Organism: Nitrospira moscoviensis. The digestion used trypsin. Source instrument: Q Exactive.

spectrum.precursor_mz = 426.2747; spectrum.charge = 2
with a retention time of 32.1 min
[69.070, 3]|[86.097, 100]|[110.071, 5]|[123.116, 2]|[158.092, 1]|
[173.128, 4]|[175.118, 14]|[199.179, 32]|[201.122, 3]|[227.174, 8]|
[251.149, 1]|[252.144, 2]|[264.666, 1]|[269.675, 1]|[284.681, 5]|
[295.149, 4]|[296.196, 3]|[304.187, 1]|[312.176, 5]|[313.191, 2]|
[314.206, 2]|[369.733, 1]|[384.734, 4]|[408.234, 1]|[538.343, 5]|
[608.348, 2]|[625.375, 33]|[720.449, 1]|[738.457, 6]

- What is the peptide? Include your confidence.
  ILSLIHR
Confidence: confident, 99%
Runners-up: none in contention

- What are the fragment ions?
  Imm-L/I at 86.10, y5 at 625.38, a2 at 199.18, y1 at 175.12, b2 at 227.17, y6 at 738.46, y2 at 312.18, Imm-H at 110.07, y4 at 538.34, internal LS-CO at 173.13, y2-NH3 at 295.15, internal LS at 201.12, b3-H2O at 296.20, y5-NH3 at 608.35, y5^2+ at 313.19, b3 at 314.21, y6^2+ at 369.73, y3-NH3 at 408.23, y4^2+ at 269.68, y5-H2O^2+ at 304.19, y6-H2O at 720.45, y1-NH3 at 158.09, internal IH at 251.15

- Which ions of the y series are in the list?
  y1, y2, y4, y5 and y6.